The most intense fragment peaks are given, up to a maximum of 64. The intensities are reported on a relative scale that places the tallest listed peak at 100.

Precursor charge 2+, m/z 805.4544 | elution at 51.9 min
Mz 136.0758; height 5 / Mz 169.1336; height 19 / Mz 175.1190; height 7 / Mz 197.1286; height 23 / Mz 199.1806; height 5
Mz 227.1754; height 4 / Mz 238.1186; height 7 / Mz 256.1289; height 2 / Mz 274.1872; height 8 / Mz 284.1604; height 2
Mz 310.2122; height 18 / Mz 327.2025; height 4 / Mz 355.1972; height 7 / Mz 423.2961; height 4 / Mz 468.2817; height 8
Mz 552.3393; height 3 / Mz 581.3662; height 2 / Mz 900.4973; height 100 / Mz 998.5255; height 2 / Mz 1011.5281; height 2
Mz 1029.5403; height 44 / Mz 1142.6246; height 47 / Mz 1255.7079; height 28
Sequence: ASPVLLEPVMAVEVR (confident, 99%)
Modified residues: none; Chemical formula: C72H124N18O21S; Monoisotopic mass: 1608.8909 Da; Precursor mass error: +2.1 ppm; Cleavages seen: 7 of 14; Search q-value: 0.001; Observed mass: 1608.894 Da
Peak assignments: 169.1336 -> PV-28 internal | 175.1190 -> y(1) | 197.1286 -> PV internal | 199.1806 -> LL-28 internal | 227.1754 -> LL internal | 238.1186 -> b(3)-18 | 256.1289 -> b(3) | 274.1872 -> y(2) | 284.1604 -> SPV internal | 310.2122 -> PVL internal | 327.2025 -> a(4) | 355.1972 -> b(4) | 423.2961 -> PVLL internal | 468.2817 -> b(5) | 552.3393 -> PVLLE internal | 581.3662 -> b(6) | 900.4973 -> y(8) | 1011.5281 -> y(9)-18 | 1029.5403 -> y(9) | 1142.6246 -> y(10) | 1255.7079 -> y(11)

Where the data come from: Proteolysis was carried out with trypsin. MS/MS acquired on Q Exactive HF.